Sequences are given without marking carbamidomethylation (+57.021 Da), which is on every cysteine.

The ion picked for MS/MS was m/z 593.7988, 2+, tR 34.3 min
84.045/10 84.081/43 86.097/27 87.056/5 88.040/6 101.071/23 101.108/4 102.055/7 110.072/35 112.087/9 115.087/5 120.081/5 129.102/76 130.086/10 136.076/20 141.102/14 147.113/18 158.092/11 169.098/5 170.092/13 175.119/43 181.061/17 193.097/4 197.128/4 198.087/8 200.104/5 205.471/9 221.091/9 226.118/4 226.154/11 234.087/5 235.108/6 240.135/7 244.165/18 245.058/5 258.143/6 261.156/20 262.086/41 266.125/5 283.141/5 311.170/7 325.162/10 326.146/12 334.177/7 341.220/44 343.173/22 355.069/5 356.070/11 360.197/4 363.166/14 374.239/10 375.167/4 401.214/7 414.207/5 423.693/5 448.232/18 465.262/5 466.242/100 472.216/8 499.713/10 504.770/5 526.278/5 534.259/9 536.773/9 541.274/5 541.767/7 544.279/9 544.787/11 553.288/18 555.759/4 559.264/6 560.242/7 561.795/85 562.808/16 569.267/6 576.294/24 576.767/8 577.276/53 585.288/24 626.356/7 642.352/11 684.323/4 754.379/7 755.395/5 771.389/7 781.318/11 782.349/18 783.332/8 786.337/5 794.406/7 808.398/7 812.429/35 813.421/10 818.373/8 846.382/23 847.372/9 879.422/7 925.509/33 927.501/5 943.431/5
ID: NM[Oxidation]LGEREPPK
Probability correct: 99%
Other contenders: none in contention
Precursor mass error: +1.5 ppm
Intensity explained: 44%
Bond coverage: 8 of 9
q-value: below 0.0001
Protein match: Zinc finger CCHC-type and RNA-binding motif-containing protein 1 (ZCRB1, Q8TBF4)
Position in protein: 123-132
Observed mass: 1185.583 Da
Peak annotations: 84.045 is imm(E-18), 84.081 is imm(K-17), 86.097 is imm(L/I), 87.056 is a1, 101.108 is imm(K), 102.055 is imm(E), 112.087 is imm(R-17), 129.102 is y1-18, 130.086 is y1-17, 147.113 is y1, 198.087 is b2-64, 226.154 is y2-18, 234.087 is a2, 244.165 is y2, 245.058 is b2-17, 262.086 is b2, 311.170 is b3-64, 325.162 is int GER-18, 341.220 is y3, 343.173 is int GER, 375.167 is b3, 423.693 is b7(2+), 472.216 is b8(2+), 536.773 is y9(2+), 561.795 is precursor-64(2+), 585.288 is precursor-17(2+), 626.356 is y5, 755.395 is y6, 794.406 is y7-18, 812.429 is y7, 846.382 is b7, 925.509 is y8, 943.431 is b8

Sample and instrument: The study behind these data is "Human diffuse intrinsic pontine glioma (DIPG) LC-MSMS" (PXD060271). Organism: Homo sapiens. The digesting enzyme was trypsin. For these measurements the instrument was Q Exactive HF and fragmentation was done by HCD.